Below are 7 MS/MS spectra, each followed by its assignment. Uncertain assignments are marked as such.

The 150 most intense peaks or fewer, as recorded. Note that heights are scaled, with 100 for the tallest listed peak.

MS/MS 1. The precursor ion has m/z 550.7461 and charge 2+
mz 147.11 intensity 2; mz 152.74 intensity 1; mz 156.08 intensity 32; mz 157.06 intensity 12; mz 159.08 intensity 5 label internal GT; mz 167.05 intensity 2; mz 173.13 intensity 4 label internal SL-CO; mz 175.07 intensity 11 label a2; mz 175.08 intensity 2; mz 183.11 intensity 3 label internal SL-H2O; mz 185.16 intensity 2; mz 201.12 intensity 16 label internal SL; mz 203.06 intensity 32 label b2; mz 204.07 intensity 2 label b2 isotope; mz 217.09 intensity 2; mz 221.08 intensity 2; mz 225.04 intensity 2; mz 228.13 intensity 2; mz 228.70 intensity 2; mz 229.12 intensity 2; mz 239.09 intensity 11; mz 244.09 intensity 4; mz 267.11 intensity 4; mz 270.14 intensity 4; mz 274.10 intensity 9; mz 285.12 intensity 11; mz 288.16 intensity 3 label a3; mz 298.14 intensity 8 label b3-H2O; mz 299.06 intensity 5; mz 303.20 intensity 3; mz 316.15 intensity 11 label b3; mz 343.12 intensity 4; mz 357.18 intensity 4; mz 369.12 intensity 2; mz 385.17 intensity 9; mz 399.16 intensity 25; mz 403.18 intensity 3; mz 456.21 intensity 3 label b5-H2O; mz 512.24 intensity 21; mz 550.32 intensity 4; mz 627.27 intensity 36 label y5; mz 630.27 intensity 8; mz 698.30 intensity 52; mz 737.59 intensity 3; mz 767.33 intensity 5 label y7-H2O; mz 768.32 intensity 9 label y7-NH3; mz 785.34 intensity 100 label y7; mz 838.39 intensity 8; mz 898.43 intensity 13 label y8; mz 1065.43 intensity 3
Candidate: DSLGTYSSRD
Match confidence: 65%
Close rivals: other (35%)

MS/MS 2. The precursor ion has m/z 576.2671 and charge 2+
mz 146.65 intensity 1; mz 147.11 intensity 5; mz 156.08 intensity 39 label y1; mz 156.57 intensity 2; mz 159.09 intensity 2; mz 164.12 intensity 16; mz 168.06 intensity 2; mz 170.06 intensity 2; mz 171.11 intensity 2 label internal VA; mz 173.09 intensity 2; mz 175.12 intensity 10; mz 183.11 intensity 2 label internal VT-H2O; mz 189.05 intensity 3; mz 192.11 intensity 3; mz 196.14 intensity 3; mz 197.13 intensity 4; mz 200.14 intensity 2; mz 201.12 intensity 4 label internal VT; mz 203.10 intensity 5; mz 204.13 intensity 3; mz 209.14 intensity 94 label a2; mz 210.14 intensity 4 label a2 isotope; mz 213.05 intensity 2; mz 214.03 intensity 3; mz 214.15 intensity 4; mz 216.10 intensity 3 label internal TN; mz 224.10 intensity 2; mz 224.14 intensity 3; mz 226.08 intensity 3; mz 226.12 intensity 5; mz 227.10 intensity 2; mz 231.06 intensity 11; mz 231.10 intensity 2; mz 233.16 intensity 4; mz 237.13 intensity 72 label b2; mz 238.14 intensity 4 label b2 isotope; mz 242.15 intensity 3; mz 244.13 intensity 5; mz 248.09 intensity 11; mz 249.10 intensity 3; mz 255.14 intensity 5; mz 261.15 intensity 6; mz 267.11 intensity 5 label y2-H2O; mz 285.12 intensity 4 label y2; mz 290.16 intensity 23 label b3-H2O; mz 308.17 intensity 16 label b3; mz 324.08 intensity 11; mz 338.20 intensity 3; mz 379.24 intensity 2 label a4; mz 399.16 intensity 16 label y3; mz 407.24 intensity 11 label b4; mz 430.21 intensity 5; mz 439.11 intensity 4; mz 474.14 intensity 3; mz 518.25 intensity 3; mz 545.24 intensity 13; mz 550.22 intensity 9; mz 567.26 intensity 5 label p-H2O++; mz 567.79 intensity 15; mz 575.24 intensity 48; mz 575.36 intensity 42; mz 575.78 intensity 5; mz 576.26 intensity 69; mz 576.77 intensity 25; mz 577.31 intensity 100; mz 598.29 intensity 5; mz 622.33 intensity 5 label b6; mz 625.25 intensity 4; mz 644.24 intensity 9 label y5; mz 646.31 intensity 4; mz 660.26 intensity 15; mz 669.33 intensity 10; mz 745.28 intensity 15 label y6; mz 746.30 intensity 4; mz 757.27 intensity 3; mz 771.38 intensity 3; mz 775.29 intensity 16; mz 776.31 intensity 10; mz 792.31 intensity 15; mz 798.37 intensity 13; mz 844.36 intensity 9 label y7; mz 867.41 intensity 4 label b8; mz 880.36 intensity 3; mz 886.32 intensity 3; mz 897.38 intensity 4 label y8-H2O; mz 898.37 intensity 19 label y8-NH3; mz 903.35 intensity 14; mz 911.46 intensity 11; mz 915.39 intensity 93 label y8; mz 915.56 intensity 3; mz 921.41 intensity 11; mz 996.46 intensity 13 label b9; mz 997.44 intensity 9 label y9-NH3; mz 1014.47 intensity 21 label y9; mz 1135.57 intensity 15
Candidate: HVAVTNMNEH
Match confidence: 99%
Close rivals: nothing close
Share of listed intensity explained: 44%; Cleavages seen: 9 of 9; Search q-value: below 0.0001

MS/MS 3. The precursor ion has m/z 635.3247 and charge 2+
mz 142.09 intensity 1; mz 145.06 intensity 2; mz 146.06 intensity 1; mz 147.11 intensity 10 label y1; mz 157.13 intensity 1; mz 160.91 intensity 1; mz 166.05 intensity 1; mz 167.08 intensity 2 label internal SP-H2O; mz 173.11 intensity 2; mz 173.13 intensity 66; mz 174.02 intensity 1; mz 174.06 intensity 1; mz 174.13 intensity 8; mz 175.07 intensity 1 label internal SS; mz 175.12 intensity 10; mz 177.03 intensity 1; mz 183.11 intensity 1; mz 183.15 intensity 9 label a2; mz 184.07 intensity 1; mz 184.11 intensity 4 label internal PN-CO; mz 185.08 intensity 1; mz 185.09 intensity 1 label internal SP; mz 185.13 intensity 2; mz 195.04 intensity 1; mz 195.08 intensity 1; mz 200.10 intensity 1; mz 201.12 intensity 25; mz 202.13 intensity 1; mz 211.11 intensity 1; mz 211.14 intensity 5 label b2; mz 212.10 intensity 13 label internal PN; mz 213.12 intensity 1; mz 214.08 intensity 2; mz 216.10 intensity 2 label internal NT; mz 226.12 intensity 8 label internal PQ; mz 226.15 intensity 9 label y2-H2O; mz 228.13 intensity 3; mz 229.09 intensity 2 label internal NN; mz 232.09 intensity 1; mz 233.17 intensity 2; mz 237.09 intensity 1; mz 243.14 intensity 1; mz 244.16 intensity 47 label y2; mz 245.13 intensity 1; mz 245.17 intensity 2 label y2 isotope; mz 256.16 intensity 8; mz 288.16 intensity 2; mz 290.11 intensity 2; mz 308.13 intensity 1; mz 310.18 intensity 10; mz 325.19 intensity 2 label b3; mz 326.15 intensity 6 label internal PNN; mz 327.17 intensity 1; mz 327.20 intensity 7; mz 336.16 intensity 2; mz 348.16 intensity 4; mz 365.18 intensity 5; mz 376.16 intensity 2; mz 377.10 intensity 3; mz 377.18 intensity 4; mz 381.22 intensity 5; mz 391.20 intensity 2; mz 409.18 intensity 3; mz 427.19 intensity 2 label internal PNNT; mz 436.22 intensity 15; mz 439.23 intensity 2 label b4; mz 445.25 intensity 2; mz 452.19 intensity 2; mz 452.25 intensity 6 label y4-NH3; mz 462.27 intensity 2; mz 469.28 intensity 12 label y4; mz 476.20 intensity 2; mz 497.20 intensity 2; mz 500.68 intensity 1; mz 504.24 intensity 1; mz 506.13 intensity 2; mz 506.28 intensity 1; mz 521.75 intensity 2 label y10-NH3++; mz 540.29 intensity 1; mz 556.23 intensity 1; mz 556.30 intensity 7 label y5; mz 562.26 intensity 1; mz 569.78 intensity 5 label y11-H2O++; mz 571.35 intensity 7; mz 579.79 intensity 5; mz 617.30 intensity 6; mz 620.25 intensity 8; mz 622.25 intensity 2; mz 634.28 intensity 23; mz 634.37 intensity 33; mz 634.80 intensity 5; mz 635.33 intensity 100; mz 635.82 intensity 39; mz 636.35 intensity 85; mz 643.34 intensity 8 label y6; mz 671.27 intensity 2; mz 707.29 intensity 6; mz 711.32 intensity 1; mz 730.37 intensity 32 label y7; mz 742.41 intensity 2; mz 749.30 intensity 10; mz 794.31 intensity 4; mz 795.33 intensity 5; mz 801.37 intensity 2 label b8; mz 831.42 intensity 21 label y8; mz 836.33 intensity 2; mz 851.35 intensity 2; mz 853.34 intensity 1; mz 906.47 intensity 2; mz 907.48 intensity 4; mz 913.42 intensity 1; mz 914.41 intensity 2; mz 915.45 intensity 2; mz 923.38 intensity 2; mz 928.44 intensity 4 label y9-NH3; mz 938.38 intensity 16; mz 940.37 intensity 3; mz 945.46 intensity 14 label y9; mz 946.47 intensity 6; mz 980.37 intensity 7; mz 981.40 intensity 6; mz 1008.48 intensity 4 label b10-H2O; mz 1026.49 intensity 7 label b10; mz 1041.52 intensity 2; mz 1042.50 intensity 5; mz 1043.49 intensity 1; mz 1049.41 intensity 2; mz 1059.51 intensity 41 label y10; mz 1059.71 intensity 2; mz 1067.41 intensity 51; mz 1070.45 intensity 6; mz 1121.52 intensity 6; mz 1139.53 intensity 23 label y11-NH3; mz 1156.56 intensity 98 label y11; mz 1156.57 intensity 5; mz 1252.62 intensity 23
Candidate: LPNNTSSSPQPK
Match confidence: 99%
Close rivals: nothing close
Share of listed intensity explained: 36%; Cleavages seen: 10 of 11; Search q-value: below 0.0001; Source protein: Cellular tumor antigen p53 (TP53, P04637)

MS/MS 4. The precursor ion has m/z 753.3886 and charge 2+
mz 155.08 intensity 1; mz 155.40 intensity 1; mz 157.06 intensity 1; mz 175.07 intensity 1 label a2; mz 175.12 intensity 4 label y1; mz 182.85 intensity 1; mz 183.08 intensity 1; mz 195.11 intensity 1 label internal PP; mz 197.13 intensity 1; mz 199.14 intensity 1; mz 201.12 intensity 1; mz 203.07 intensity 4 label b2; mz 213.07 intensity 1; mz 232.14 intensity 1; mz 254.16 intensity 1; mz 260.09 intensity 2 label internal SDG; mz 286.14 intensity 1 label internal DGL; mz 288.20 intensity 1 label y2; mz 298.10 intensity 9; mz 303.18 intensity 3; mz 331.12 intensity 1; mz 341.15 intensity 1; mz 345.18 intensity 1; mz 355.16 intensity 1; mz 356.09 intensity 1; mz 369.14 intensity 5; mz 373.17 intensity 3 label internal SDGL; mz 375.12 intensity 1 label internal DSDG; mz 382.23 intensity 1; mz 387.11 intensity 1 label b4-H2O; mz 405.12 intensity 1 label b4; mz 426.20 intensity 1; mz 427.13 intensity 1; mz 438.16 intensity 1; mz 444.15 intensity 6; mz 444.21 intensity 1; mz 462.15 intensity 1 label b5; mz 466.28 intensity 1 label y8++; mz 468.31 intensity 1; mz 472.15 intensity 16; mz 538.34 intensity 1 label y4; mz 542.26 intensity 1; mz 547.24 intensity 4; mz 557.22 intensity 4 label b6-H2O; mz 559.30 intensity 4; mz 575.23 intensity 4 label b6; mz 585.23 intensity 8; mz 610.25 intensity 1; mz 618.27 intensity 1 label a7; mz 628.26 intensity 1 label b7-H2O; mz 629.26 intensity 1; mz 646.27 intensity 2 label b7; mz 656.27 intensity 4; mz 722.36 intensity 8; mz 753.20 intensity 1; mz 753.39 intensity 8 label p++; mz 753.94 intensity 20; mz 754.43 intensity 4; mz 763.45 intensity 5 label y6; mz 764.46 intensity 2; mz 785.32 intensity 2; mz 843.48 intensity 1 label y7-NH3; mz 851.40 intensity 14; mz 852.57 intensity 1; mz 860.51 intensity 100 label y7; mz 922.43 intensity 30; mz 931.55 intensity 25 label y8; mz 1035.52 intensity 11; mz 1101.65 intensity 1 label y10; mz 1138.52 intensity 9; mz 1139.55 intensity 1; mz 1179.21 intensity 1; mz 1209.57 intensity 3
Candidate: SDSDGLAPPQHLIR
Match confidence: 99%
Close rivals: nothing close
Share of listed intensity explained: 48%; Cleavages seen: 9 of 13; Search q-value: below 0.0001; Source protein: Cellular tumor antigen p53 (TP53, P04637)

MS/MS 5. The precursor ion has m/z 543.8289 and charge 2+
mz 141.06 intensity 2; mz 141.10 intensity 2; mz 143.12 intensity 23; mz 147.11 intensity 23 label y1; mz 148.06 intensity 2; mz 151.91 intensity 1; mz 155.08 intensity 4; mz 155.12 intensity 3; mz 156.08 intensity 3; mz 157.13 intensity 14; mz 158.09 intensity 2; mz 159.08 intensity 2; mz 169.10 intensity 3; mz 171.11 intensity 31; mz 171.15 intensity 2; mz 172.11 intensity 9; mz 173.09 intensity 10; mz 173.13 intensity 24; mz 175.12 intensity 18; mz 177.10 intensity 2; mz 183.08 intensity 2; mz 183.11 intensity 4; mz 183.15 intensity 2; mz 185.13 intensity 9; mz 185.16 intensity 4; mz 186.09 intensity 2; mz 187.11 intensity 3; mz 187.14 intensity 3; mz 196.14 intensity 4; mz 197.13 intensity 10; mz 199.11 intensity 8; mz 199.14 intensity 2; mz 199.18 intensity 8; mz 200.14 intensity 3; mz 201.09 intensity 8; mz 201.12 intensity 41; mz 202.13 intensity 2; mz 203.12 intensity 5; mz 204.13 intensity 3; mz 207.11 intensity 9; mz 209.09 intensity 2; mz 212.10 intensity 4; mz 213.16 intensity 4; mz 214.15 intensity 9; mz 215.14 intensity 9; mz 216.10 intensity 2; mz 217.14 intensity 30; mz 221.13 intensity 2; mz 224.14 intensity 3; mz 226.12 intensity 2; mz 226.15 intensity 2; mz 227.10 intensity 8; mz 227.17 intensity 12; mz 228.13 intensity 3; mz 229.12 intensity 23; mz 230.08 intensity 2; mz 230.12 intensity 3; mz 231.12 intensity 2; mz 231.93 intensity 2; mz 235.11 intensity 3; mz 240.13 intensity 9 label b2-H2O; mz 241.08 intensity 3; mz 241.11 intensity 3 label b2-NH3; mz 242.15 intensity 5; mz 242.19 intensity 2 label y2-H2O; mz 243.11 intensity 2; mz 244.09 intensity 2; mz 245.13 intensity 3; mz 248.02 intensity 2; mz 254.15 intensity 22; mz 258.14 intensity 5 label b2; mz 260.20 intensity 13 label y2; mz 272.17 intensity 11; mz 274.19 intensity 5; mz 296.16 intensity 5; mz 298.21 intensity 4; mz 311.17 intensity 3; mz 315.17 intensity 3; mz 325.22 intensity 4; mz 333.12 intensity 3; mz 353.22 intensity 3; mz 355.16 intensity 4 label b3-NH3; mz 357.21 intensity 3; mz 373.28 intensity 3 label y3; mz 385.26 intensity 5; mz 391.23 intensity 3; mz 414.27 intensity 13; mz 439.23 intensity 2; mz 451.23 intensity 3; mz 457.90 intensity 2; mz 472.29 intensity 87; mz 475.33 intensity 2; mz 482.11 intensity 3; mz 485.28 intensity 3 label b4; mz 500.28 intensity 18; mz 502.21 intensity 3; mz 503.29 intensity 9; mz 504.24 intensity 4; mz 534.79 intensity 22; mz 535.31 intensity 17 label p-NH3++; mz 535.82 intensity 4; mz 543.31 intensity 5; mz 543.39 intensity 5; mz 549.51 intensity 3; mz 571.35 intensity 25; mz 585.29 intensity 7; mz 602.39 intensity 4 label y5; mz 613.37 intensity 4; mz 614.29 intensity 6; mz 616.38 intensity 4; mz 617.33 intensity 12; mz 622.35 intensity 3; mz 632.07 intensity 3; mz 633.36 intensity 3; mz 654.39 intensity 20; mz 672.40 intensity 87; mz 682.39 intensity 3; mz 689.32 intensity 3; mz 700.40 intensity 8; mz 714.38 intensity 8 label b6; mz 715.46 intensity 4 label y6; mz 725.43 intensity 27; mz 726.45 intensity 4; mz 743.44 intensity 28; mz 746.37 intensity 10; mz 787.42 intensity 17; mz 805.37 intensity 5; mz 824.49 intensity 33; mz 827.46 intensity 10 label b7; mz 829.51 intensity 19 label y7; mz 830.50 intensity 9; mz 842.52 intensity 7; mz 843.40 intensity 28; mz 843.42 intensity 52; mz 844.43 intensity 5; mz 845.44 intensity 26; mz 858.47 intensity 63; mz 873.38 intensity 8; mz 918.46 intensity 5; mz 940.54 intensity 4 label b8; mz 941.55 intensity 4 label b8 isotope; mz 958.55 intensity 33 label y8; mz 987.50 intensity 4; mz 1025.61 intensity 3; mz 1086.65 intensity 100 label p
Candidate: KENIQTLLK
Match confidence: 90%
Close rivals: nothing close
Share of listed intensity explained: 18%; Cleavages seen: 7 of 8; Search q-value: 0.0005; Source protein: Ankycorbin (RAI14, Q9P0K7)

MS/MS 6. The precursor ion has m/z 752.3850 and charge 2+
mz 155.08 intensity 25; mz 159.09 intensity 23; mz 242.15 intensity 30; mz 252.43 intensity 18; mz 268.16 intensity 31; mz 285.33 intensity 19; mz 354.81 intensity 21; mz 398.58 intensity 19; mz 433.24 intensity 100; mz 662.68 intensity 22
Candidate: no peptide assigned

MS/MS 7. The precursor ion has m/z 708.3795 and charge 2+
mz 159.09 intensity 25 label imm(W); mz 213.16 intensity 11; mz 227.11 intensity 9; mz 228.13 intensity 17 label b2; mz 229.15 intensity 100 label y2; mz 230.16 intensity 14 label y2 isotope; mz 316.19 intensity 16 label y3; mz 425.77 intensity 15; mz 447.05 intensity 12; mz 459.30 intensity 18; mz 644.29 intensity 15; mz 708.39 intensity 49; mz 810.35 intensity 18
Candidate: LNVTSTWNLASPL
Match confidence: 85%
Close rivals: other (15%)
Share of listed intensity explained: 54%; Cleavages seen: 3 of 12; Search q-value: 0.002; Source protein: Propionyl-CoA carboxylase alpha chain, mitochondrial (PCCA, P05165)

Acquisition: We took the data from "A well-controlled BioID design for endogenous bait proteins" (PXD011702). Material from Homo sapiens was analysed. The study develops a BioID proximity-labelling design for endogenous p53 in which a T2A-BirA* module is knocked into the TP53 locus and a base editor converts T2A cleavage into a p53-BirA* fusion, giving isogenic control and bait populations. Endogenous-design samples are compared with forced overexpression of p53-BirA* and parental controls by label-free quantification after doxorubicin treatment, in biological triplicate. Digestion enzyme: trypsin. The instrument was Q Exactive. Note that fragments of known charge are reported as if singly charged.